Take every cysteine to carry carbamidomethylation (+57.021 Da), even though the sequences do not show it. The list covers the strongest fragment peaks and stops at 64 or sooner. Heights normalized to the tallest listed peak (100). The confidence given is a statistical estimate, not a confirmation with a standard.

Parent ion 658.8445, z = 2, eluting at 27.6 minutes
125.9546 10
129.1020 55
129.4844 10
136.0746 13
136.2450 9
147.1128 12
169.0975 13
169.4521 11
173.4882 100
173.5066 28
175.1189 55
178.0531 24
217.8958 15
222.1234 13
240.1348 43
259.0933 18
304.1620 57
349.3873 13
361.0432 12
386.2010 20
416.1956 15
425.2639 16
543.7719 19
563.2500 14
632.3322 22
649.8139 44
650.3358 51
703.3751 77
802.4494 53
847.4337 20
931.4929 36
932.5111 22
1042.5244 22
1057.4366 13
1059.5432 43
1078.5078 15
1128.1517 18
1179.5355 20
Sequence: EKQEVAQDTLR
Est. probability: 0.99
Also possible: nothing close
Mods: none
Molecular formula: C54H93N17O21
Intensity explained: 40%
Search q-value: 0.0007
Organism: Mus musculus
Neutral mass: 1315.674 Da
Order taken from the database: E1-K2, Q7-L10
Marked peaks:
* 175.1189 = y1
* 240.1348 = b2-H2O
* 386.2010 = b3
* 632.3322 = y5
* 650.3358 = p-NH3++
* 703.3751 = y6
* 802.4494 = y7
* 931.4929 = y8
* 1042.5244 = y9-NH3
* 1059.5432 = y9

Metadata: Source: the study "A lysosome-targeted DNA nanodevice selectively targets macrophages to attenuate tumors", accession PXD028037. Source species: Mus musculus. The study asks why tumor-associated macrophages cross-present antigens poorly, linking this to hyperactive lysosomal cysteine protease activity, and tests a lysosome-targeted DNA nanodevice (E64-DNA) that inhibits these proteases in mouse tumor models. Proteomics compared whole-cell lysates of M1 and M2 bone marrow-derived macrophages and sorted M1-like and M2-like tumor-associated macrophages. Peptides were produced with trypsin as the protease. Spectra were acquired by HCD fragmentation; the instrument was Orbitrap Fusion Lumos.